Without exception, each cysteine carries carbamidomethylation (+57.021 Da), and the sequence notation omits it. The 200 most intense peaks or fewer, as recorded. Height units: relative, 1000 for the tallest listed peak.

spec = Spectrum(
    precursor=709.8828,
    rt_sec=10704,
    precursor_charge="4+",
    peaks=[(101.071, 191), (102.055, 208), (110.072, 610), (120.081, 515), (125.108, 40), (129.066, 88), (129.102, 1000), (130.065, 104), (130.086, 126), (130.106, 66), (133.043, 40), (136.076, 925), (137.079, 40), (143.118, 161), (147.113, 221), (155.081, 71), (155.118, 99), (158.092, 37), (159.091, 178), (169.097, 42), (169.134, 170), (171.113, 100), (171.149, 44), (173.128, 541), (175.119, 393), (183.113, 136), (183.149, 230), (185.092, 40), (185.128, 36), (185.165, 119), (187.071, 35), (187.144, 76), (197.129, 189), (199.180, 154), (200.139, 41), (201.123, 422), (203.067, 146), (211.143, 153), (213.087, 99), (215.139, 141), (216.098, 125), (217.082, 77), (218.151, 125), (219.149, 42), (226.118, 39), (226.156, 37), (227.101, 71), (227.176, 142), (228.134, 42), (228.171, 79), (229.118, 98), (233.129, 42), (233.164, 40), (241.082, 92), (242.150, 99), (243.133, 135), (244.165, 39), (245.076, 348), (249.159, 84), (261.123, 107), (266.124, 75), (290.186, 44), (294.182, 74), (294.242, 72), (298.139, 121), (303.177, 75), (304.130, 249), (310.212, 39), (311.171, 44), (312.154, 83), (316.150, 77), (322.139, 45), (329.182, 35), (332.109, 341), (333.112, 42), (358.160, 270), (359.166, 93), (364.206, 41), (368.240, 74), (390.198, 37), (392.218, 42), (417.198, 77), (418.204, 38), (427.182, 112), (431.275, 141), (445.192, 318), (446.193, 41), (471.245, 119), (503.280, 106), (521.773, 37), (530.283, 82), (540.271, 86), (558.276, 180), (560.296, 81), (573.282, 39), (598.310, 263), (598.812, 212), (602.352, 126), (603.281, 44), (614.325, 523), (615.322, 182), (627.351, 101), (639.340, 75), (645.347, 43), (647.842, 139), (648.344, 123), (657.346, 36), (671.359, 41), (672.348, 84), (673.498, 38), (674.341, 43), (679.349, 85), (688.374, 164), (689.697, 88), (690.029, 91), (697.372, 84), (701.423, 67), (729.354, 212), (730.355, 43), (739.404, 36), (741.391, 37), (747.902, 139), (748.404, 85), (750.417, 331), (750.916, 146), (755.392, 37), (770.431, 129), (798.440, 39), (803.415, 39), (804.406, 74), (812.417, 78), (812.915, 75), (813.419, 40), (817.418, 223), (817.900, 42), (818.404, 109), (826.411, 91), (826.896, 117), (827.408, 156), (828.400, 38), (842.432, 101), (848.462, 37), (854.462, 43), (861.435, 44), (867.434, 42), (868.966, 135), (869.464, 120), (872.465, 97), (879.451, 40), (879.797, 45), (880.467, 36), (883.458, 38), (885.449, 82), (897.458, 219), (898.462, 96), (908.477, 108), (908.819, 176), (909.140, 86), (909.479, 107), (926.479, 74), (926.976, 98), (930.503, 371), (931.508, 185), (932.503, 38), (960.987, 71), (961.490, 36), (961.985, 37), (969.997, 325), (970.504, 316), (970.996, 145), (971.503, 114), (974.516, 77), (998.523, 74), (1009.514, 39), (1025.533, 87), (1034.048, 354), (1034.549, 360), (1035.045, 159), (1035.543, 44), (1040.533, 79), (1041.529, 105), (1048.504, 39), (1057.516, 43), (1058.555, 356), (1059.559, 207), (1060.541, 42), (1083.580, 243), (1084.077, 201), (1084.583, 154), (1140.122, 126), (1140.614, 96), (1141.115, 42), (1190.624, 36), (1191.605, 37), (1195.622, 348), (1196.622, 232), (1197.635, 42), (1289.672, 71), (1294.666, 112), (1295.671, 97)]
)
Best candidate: LSDELLVKSDLETVVHQLEQEKQR (confidence 99%)
Modified residues: none; Precursor error: +1.5 ppm; Share of listed intensity explained: 48%; Bonds covered: 22 of 23; Protein: Centrosomal protein of 135 kDa (CEP135, Q66GS9); Location: 382-405; Species: Homo sapiens; Precursor neutral mass: 2835.502 Da
Peak annotations: 101.07 imm. Q, 102.06 imm. E, 110.07 imm. H, 158.09 y1-NH3, 173.13 a2, 175.12 y1, 183.11 b2-H2O, 201.12 b2, 298.14 b3-H2O, 303.18 y2, 316.15 b3, 332.11 int(SDE), 333.11 int(SDE) isotope, 358.16 int(DEL), 359.17 int(DEL) isotope, 417.20 a4, 418.20 a4 isotope, 427.18 b4-H2O, 431.28 y3, 445.19 b4, 446.19 b4 isotope, 471.25 int(DELL), 530.28 a5, 540.27 b5-H2O, 558.28 b5, 598.31 y9++, 598.81 y9++ isotope, 639.34 y10-NH3++, 647.84 y10++, 648.34 y10++ isotope, 671.36 b6, 688.37 y5, 689.70 y17+++, 690.03 y17+++ isotope, 697.37 y11++, 747.90 y12++, 748.40 y12++ isotope, 770.43 b7, 803.42 y13-H2O++, 812.42 y13++, 812.92 y13++ isotope, 813.42 y13++ 2nd isotope, 817.42 y6, 868.97 y14++, 869.46 y14++ isotope, 908.48 y23+++, 908.82 y23+++ isotope, 926.48 y15++, 926.98 y15++ isotope, 930.50 y7, 931.51 y7 isotope, 960.99 y16-H2O++, 961.49 y16-H2O++ isotope, 961.99 y16-H2O++ 2nd isotope, 970.00 y16++, 970.50 y16++ isotope, 1025.53 y17-NH3++, 1034.05 y17++, 1034.55 y17++ isotope, 1035.05 y17++ 2nd isotope, 1035.54 y17++ 3rd isotope, 1040.53 y8-H2O, 1041.53 y8-NH3, 1058.56 y8, 1059.56 y8 isotope, 1083.58 y18++, 1084.08 y18++ isotope, 1084.58 y18++ 2nd isotope, 1140.12 y19++, 1140.61 y19++ isotope, 1141.12 y19++ 2nd isotope, 1195.62 y9, 1196.62 y9 isotope, 1197.64 y9 2nd isotope, 1294.67 y10, 1295.67 y10 isotope

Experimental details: Organism of origin: Homo sapiens. Sample details: material: peripheral blood mononuclear cells; treatment: inflammatory stimulation plus dexamethasone; extract: nuclear proteins; method: Q Exactive LC-MS/MS. Proteins were digested with trypsin. Precursors were fragmented using HCD.